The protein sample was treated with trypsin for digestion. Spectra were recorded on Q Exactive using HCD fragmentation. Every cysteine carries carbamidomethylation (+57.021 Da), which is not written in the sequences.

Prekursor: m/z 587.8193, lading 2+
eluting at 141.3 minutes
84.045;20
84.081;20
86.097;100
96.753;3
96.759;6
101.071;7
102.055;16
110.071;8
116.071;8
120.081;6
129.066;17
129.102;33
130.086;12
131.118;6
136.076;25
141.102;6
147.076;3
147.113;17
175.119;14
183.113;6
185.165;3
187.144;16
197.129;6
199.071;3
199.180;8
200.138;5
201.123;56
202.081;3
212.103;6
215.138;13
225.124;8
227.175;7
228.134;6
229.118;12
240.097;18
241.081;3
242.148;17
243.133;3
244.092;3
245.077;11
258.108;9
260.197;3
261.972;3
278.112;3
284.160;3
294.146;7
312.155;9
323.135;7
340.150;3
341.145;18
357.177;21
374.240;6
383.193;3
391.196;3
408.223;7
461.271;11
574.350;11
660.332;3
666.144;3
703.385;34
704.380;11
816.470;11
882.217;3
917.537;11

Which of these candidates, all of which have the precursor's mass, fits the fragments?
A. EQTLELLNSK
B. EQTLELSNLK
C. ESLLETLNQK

B, namely EQTLELSNLK.

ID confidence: 99%
Fragment assignments: 84.05 = immonium E-H2O; 84.08 = immonium K-NH3; 86.10 = immonium L/I; 101.07 = immonium Q; 102.06 = a1; 129.10 = y1-H2O; 130.09 = y1-NH3; 147.11 = y1; 240.10 = b2-H2O; 241.08 = b2-NH3; 258.11 = b2; 260.20 = y2; 341.15 = b3-H2O; 374.24 = y3; 461.27 = y4; 574.35 = y5; 703.39 = y6; 816.47 = y7; 917.54 = y8